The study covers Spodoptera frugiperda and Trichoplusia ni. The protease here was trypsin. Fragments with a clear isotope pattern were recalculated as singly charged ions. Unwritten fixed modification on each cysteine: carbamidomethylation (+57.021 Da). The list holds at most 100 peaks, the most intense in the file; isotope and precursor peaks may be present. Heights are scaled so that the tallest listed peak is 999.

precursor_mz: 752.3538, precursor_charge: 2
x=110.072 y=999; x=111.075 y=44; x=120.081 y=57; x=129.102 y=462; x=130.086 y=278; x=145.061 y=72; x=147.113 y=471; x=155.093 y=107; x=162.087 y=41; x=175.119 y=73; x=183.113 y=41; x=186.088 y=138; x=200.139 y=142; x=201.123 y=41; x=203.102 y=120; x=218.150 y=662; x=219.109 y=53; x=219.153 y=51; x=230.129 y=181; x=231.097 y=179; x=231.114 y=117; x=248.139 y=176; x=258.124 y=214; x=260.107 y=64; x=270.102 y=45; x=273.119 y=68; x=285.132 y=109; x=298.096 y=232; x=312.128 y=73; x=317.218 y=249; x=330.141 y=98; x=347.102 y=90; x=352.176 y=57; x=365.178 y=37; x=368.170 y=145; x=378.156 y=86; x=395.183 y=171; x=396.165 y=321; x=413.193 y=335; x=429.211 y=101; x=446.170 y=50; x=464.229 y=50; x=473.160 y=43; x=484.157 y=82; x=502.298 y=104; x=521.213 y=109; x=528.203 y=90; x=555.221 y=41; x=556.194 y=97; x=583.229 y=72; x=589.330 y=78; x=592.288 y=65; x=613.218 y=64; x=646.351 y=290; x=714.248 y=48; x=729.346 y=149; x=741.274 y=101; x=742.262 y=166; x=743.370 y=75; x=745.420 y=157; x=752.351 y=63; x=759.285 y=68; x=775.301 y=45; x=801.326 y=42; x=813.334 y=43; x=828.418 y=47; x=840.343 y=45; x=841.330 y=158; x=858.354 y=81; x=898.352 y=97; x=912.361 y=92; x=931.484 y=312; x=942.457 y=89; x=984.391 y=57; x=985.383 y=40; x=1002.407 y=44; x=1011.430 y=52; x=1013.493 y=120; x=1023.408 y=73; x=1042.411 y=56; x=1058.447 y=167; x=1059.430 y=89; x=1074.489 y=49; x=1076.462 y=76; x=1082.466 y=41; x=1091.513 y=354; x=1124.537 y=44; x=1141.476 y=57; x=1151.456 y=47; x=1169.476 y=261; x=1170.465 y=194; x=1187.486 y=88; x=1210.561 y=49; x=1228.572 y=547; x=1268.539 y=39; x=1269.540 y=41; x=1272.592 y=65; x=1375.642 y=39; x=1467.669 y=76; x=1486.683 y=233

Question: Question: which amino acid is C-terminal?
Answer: Residue: lysine (K).

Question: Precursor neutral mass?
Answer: 1502.693 Da; that is (m/z − 1.00728) times 2.

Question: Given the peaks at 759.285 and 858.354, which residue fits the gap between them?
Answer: The two peaks differ by 99.069; this matches valine (V), residue mass 99.068.

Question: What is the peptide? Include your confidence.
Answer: QFHCGEVGSGQVAK, confident, 99%

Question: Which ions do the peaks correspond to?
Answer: 110.072 = imm. H | 218.150 = y2 | 1228.572 = y12 | 147.113 = y1 | 129.102 = y1-H2O | 1091.513 = y11 | 413.193 = b3 | 396.165 = b3-NH3 | 931.484 = y10 | 646.351 = y7 | 130.086 = y1-NH3 | 1169.476 = b11-H2O | 317.218 = y3 | 298.096 = HC internal | 258.124 = b2-H2O | 1170.465 = b11-NH3 | 248.139 = a2 | 395.183 = b3-H2O | 742.262 = b6-NH3 | 841.330 = b7-NH3 | 745.420 = y8 | 200.139 = y2-H2O | 186.088 = GQ internal | 285.132 = FH internal | 521.213 = b10-H2O++ | 502.298 = y5 | 741.274 = b6-H2O | 330.141 = GSGQ internal | 898.352 = b8-NH3 | 556.194 = b4-NH3 | 347.102 = CGE internal | 1059.430 = b10 | 1187.486 = b11 | 484.157 = HCGE internal | 858.354 = b7 | 589.330 = y6 | 145.061 = GS internal | 759.285 = b6 | 273.119 = SGQ internal | 613.218 = b5-NH3 | 752.351 = prec++ | 120.081 = imm. F | 984.391 = b9-H2O | 1042.411 = b10-NH3 | 219.153 = y2 iso1 | 446.170 = CGEV internal | 1210.561 = y12-H2O | 1074.489 = y11-NH3 | 270.102 = HC-CO internal | 840.343 = b7-H2O | 1002.407 = b9 | 111.075 = imm. H iso1 | 201.123 = y2-NH3 | 1269.540 = b12-NH3 | 1268.539 = b12-H2O | 1375.642 = y13

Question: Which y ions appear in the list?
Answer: y1, y2, y3, y5, y6, y7, y8, y10, y11, y12 and y13.

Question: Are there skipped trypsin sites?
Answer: Zero.

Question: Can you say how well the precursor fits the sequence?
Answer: The computed m/z is 752.3541; the error is therefore -0.4 ppm.

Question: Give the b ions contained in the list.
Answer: b3, b6, b7, b9, b10 and b11.